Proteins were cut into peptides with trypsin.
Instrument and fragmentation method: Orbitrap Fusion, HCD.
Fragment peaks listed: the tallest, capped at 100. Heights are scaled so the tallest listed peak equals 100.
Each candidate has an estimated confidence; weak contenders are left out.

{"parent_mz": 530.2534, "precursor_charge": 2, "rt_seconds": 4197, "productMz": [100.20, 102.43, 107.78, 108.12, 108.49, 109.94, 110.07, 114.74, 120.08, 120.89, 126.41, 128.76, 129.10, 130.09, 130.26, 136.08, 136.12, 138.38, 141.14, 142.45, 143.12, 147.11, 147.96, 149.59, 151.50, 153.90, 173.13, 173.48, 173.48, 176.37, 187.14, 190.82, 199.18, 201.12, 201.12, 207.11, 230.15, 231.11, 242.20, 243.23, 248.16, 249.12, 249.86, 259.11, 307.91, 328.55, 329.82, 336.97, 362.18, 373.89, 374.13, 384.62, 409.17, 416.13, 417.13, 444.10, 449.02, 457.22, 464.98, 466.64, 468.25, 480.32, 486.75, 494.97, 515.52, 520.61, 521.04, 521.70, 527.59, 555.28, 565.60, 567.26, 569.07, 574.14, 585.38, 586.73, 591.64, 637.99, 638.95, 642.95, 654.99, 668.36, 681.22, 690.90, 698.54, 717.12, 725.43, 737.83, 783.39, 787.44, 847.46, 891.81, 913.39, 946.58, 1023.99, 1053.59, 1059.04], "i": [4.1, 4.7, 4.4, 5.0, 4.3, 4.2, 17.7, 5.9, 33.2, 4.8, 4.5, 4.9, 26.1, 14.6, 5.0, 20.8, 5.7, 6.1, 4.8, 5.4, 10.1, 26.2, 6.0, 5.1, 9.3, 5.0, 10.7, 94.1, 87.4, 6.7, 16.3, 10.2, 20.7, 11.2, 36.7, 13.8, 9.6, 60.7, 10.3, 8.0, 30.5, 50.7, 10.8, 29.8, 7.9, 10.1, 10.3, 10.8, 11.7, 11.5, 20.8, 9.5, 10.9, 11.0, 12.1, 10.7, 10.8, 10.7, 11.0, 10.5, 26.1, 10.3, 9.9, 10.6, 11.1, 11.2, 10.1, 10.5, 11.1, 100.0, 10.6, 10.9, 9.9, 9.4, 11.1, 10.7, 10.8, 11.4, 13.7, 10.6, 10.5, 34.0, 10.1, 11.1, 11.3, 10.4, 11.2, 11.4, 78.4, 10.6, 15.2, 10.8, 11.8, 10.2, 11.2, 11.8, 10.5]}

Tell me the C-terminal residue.
K (lysine).

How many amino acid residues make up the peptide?
The peptide has 9 residues.

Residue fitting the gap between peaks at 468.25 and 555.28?
They sit 87.03 apart, and that matches serine (S) (residue mass 87.03).

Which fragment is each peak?
y1 at 147.11, y2 at 248.16, y4 at 468.25, y5 at 555.28, y6 at 668.36, y7 at 783.39, b8 at 913.39, y1-H2O at 129.10, y1-NH3 at 130.09, y2-H2O at 230.15, y8-NH3 2+ at 457.22, b2-H2O at 259.11, b3-H2O at 374.13, a2 at 249.12, internal-SGYT at 409.17, immonium F at 120.08, immonium Y at 136.08

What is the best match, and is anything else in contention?
EFDLSGYTK - 99%

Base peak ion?
Peak m/z 555.28 -> y5: the last 5 residues (SGYTK), charge 1+.